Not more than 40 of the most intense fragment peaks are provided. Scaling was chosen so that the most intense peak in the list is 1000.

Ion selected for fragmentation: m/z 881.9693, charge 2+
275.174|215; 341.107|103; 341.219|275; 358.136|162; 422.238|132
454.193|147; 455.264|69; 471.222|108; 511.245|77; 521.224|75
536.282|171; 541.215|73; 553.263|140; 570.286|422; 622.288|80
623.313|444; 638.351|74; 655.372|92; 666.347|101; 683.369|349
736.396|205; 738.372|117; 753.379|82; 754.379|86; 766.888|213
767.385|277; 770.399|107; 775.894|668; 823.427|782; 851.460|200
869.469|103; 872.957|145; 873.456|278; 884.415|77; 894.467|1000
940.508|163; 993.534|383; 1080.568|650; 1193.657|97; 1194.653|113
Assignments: y3 +AGK = 275.174, y4 +F = 422.238, y5 +N = 536.282, y6 +S = 623.313, y7 +L = 736.396, y8 +S = 823.427, y9 +A = 894.467, y10 +V = 993.534, y11 +S = 1080.568, y12 +L = 1193.657, y15^2 +QND = 775.894, b3 +LVQ = 341.219, b4 +N = 455.264, b5 +D = 570.286, b6 +L = 683.369, b7 +S = 770.399, b8 +V = 869.469, b9 +A = 940.508, y15-H2O^2 = 766.888, y15-NH3^2 = 767.385, b5-NH3 = 553.263, b6-NH3 = 666.347, b7-NH3 = 753.379, b8-H2O = 851.460, a6 = 655.372, parent-H2O^2 = 872.957, parent-NH3^2 = 873.456, int. QND = 358.136, int. QNDL = 471.222, y12+i = 1194.653
Match: LVQNDLSVASLSNFAGK
Posterior probability: 99%
Elemental formula: C77H127N21O26; Error: -1.2 ppm; Explained intensity: 90%; Cleavages seen: 13 of 16; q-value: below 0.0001

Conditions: Species sampled: Flavobacterium sp. F52. Proteolysis: trypsin. Analysis was carried out on Orbitrap Fusion.